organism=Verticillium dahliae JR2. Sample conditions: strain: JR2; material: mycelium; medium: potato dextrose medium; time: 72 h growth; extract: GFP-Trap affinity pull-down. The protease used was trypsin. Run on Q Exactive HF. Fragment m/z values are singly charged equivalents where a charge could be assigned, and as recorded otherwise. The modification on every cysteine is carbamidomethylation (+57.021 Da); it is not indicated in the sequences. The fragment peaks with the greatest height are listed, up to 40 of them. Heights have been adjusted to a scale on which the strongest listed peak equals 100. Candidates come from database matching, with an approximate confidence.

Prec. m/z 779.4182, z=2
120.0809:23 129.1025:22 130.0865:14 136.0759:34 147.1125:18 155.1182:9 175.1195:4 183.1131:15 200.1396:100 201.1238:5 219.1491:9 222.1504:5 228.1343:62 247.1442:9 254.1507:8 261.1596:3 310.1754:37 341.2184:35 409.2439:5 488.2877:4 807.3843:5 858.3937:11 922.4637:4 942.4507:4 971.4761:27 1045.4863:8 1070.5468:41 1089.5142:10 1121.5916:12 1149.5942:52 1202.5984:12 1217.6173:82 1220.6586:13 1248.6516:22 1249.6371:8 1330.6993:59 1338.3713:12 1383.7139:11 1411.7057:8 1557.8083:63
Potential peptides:
  NILFVINSPEVYK with a sodium ion in place of a proton (+21.982 Da) (unlocalised) (90%)
Neutral mass: 1556.822 Da
Ion assignments:
120.0809 23 immonium F
129.1025 22 y1-H2O+
130.0865 14 y1-NH3+
136.0759 34 immonium Y
147.1125 18 y1+
155.1182 9 ?
175.1195 4 ?
183.1131 15 ?
200.1396 100 a2+
201.1238 5 ?
219.1491 9 internal FV-CO
222.1504 5 ?
228.1343 62 b2+
247.1442 9 internal FV
254.1507 8 ?
261.1596 3 internal LF
310.1754 37 y2+
341.2184 35 b3+
409.2439 5 y3+
488.2877 4 b4+
807.3843 5 ?
858.3937 11 y7+
922.4637 4 ?
942.4507 4 ?
971.4761 27 y8+
1045.4863 8 ?
1070.5468 41 y9+
1089.5142 10 ?
1121.5916 12 a10+
1149.5942 52 b10+
1202.5984 12 ?
1217.6173 82 y10+
1220.6586 13 a11+
1248.6516 22 b11+
1249.6371 8 ?
1330.6993 59 y11+
1338.3713 12 ?
1383.7139 11 ?
1411.7057 8 b12+
1557.8083 63 ?